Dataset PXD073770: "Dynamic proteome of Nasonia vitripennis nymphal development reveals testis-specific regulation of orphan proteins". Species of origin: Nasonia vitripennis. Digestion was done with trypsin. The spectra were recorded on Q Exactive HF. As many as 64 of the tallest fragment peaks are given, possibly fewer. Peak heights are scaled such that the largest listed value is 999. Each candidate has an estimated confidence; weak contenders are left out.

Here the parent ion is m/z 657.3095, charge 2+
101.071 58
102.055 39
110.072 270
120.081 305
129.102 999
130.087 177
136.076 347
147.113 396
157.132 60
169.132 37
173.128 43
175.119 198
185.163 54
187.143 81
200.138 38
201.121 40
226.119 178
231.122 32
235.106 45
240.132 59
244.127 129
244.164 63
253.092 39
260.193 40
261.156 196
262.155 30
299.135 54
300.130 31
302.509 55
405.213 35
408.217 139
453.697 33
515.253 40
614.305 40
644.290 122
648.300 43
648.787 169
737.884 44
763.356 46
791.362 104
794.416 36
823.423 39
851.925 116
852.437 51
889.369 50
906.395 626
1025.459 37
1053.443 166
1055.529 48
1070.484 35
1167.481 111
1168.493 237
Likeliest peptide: RATGEEFDFNK
Probability correct: 0.99
Competing matches: -
Modified residues: none
Formula: C57H84N16O20
Calculated monoisotopic mass: 1312.6048 Da
Precursor error: -0.3 ppm
Share of listed intensity explained: 60%
Observed mass: 1312.604 Da
Order not fixed by the main ion series: R1-E5
Interpreted peaks: 102.055: Imm-E; 120.081: Imm-F; 129.102: y1-H2O; 130.087: y1-NH3; 147.113: y1; 244.127: y2-NH3; 261.156: y2; 408.217: y3; 453.697: b8++; 515.253: b5; 644.290: b6; 648.300: precursor-H2O++; 648.787: precursor-NH3++; 791.362: b7; 889.369: b8-NH3; 906.395: b8; 1025.459: a9; 1053.443: b9; 1167.481: b10